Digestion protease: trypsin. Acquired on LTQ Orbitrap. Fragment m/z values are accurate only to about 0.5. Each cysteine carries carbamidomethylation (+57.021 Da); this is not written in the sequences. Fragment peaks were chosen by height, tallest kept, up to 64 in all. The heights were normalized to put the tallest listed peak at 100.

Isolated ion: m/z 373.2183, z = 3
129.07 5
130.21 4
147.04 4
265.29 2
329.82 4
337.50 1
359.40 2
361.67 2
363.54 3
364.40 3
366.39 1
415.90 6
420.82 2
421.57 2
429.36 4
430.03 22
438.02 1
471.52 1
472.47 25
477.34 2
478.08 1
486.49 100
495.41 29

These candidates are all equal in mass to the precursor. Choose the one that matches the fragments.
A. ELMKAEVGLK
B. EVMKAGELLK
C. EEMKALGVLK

Best fit: C
b and y ions matched: 6 for A, 4 for B and 8 for C.

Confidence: 0.99
Ion assignments: 486.49 (b9++), 430.03 (b8++ or y8++), 129.07 (y1-H2O), 147.04 (y1), 359.40 (y3)